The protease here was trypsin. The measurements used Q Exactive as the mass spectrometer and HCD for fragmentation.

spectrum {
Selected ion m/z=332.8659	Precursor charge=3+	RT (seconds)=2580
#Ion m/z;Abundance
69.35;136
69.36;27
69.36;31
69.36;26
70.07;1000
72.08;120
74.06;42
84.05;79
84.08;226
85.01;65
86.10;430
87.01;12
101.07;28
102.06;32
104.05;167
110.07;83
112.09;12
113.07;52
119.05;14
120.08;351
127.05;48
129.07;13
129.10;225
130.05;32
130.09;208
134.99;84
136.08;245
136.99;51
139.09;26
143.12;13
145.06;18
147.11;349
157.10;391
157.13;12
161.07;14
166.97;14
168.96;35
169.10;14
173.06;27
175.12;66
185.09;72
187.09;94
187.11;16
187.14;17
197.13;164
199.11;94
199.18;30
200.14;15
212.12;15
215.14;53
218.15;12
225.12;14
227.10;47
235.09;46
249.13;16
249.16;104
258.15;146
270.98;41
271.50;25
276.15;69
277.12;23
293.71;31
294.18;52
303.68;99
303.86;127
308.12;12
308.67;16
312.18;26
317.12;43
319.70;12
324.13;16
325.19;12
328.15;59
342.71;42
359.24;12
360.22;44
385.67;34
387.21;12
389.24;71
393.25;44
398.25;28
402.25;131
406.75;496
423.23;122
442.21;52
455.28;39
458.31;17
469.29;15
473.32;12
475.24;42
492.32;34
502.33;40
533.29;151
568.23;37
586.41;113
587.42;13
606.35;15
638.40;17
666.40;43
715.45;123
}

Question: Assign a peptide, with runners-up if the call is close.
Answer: SPPELRVAK
Probability: 0.99

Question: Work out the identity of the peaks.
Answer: imm(P) at 70.07, imm(V) at 72.08, y1^2 at 74.06, imm(E-H2O) at 84.05, imm(K-NH3) at 84.08, imm(L/I) at 86.10, imm(E) at 102.06, imm(R-NH3) at 112.09, y1-H2O at 129.10, y1-NH3 at 130.09, y1 at 147.11, a2 at 157.10, b2 at 185.09, int PE-CO at 199.11, y2-H2O at 200.14, y2 at 218.15, int PE at 227.10, y7^3 at 271.50, y5^2 at 293.71, y8^3 at 303.86, y7-NH3^2 at 398.25, y7^2 at 406.75, y8^2 at 455.28, y4 at 473.32, y5 at 586.41, int PELRVA at 666.40, y6 at 715.45